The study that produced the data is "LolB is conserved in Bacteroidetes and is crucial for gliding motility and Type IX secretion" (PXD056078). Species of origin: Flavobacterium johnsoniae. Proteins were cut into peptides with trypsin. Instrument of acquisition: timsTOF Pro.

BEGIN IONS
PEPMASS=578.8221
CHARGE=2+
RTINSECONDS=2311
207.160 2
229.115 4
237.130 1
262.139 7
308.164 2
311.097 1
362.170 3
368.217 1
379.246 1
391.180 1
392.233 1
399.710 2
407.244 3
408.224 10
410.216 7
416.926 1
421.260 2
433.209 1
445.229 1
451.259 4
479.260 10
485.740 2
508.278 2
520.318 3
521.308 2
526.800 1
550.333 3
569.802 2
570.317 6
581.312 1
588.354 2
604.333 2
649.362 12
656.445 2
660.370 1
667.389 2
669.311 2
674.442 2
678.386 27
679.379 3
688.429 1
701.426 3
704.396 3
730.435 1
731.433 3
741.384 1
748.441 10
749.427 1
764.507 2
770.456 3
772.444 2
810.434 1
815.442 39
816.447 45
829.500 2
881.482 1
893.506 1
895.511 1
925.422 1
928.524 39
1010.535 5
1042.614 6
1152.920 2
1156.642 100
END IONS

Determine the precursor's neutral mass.
The expression (m/z − 1.00728) × 2 evaluates to 1155.630 Da.

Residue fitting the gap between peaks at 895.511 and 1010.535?
The match is aspartate (D): gap 115.024, residue mass 115.027.

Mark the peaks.
y2 262.139 | y4 508.278 | y6 678.386 | y7 815.442 | y7²⁺ 408.224 | y8 928.524 | y9²⁺ 521.308 | b2 229.115 | b4 479.260 | b6 649.362 | b7 748.441 | b8 895.511 | b9 1010.535 | y6-H2O 660.370 | y7-NH3²⁺ 399.710 | b7-H2O 730.435 | precursor-NH3²⁺ 570.317 | precursor 1156.642 | internal VFD 362.170 | internal AVFD 433.209

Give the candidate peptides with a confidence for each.
DIIHVAVFDK
How sure: very strong, 99%

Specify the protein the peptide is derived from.
Topoisomerase-4 subunit A (SAMN05444388_105220, A0A1M5P390), residues 584 to 593; it is shared, with other genes numbering 1.

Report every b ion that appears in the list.
b2, b4, b6, b7, b8 and b9.

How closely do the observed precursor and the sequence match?
Calculation gives m/z 578.8217, hence an error of +0.7 ppm.